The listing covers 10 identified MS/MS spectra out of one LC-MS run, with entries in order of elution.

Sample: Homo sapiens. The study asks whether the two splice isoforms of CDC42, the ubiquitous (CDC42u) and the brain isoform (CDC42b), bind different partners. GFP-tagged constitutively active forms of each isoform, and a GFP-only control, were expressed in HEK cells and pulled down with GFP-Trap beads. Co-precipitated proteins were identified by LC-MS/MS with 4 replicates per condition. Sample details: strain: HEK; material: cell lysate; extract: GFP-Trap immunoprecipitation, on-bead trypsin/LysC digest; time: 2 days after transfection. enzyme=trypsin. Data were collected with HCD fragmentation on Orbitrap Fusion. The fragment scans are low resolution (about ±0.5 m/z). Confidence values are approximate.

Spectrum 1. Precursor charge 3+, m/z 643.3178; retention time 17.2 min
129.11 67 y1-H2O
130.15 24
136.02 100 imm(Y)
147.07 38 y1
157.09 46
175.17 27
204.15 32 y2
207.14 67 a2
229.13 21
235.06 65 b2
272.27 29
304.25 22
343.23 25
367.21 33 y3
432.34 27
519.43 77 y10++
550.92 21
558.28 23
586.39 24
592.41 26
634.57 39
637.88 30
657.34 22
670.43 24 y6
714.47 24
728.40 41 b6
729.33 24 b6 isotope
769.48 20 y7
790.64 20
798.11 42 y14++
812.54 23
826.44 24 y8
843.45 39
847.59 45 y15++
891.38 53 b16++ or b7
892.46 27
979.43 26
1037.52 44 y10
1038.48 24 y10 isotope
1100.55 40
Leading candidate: AYVKEHYPNGVCTVYGK [90%]
From protein: F-actin-capping protein subunit alpha-2 (CAPZA2, P47755); Taxon: Homo sapiens; Precursor neutral mass: 1926.932 Da

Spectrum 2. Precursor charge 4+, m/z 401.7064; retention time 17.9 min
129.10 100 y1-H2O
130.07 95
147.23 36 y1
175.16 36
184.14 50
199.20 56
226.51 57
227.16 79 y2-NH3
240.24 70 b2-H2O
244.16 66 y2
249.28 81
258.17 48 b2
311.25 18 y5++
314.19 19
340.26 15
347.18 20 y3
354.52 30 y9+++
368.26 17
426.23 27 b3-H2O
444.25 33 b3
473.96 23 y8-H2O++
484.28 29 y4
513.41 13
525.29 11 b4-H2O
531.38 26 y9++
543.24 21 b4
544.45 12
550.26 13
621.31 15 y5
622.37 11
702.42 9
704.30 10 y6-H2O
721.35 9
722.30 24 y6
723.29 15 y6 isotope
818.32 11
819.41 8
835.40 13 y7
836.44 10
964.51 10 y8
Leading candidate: EKWVPEITHHCPK [90%]
From protein: Cell division control protein 42 homolog (CDC42, P60953); Taxon: Homo sapiens; Precursor neutral mass: 1602.796 Da

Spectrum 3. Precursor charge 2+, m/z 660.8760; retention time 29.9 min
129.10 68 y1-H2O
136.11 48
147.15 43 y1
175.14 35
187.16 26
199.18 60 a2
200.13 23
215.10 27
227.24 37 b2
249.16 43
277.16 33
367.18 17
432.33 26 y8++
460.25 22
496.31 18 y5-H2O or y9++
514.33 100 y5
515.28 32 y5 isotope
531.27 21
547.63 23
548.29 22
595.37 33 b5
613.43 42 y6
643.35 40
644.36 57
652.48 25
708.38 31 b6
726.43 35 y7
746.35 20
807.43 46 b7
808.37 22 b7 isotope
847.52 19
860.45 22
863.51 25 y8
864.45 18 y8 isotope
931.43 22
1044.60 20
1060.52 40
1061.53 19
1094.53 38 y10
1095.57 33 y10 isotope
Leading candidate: LICQHIVPGNVK [90%]
From protein: Midasin (MDN1, Q9NU22); Taxon: Homo sapiens; Precursor neutral mass: 1319.737 Da

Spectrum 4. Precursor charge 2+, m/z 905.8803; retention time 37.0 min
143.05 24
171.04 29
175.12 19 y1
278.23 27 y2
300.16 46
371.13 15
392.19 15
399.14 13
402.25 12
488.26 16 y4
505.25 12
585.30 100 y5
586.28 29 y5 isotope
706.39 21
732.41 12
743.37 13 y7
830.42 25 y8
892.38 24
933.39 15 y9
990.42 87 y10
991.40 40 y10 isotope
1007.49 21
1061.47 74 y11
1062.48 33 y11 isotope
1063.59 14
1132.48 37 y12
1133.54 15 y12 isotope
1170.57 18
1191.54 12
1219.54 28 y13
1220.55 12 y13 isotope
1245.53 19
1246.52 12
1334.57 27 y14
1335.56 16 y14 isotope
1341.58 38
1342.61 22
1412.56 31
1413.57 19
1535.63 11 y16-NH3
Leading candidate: GNSSMDSAAGCSGTPPICR [90%]
From protein: Neurofibromin (NF1, P21359); Taxon: Homo sapiens; Precursor neutral mass: 1809.746 Da

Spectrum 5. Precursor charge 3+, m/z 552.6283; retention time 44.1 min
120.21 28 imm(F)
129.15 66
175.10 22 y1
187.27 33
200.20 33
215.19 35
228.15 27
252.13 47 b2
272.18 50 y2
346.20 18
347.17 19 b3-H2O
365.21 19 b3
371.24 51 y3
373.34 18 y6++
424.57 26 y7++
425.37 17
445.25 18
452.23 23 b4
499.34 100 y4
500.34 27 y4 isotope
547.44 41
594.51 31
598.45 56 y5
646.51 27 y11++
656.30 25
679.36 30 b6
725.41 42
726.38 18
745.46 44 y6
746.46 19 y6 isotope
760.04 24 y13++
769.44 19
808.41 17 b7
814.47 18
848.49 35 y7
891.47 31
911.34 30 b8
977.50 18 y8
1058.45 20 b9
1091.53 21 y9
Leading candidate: HNLSLNECFVKVPR [90%]
Precursor neutral mass: 1654.863 Da

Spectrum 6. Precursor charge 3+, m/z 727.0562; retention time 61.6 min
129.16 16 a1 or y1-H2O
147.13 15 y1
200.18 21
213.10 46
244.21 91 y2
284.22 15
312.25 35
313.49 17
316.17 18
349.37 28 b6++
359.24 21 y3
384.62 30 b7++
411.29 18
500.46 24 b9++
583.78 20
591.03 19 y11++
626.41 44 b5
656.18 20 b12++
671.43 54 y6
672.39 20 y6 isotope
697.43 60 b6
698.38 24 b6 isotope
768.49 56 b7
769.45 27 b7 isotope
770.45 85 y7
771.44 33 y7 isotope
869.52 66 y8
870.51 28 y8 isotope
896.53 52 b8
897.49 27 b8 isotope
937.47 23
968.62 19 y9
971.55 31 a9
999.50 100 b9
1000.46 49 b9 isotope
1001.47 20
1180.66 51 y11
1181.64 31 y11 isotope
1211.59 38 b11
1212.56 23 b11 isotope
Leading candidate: RVQIEAAQCPDVVVAQIDPK [90%]
From protein: Gem-associated protein 2 (GEMIN2, O14893); Taxon: Homo sapiens; Precursor neutral mass: 2178.147 Da

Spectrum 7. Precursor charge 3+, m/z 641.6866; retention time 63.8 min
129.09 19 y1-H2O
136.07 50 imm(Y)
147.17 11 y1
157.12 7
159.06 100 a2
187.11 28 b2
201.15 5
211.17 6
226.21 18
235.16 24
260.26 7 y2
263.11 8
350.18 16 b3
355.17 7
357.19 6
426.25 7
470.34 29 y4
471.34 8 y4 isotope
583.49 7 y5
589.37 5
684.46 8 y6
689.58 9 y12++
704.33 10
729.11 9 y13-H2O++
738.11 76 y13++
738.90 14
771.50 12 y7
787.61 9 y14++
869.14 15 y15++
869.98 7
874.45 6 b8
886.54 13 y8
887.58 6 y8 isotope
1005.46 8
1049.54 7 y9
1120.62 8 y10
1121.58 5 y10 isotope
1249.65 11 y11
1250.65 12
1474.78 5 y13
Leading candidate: SVYVPKEAYDSTLPLIK [99%]
From protein: Serine/threonine-protein kinase MRCK alpha (CDC42BPA, Q5VT25); Taxon: Homo sapiens; Precursor neutral mass: 1922.038 Da

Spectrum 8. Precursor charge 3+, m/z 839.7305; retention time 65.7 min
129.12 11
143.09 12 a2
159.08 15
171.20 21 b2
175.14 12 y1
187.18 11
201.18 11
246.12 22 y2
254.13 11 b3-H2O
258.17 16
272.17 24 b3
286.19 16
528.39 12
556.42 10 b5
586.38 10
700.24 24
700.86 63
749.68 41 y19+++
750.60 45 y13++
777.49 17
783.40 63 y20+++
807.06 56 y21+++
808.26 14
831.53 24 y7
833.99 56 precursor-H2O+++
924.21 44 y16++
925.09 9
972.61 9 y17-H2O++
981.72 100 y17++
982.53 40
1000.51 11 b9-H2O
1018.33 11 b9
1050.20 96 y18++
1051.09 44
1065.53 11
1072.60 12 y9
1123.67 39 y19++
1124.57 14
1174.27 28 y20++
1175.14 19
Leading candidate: VATFHDCEDAARELQSQIQEAR [90%]
From protein: Dolichol-phosphate mannosyltransferase subunit 3 (DPM3, Q9P2X0); Taxon: Homo sapiens; Precursor neutral mass: 2516.170 Da

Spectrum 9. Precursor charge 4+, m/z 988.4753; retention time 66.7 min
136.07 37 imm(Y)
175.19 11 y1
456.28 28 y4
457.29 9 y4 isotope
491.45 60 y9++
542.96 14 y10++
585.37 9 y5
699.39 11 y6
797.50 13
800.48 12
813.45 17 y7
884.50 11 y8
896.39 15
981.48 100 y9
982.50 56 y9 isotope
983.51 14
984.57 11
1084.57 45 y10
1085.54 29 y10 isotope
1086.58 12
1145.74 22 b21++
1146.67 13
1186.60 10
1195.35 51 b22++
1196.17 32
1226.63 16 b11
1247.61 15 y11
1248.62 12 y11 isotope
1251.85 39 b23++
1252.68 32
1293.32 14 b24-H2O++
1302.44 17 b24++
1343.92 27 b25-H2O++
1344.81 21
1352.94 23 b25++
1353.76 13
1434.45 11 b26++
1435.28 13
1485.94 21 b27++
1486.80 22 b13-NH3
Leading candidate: ELGLREENEGVYNGSWGGRGEVITTYCPANNEPIAR [90%]
From protein: Alpha-aminoadipic semialdehyde dehydrogenase (ALDH7A1, P49419); Taxon: Homo sapiens; Precursor neutral mass: 3949.872 Da

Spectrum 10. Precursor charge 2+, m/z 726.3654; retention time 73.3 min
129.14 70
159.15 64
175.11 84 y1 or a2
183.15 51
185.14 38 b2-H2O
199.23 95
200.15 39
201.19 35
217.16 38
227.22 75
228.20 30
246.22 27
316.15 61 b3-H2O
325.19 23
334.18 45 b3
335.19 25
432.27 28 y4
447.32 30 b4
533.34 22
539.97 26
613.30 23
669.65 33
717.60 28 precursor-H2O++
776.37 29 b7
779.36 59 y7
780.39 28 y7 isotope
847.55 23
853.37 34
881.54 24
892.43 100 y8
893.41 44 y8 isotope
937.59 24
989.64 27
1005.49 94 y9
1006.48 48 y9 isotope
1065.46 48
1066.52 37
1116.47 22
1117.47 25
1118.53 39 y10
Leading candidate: TTMILLCEDGSLR [90%]
From protein: E3 ubiquitin-protein ligase UBR4 (UBR4, Q5T4S7); Taxon: Homo sapiens; Precursor neutral mass: 1450.716 Da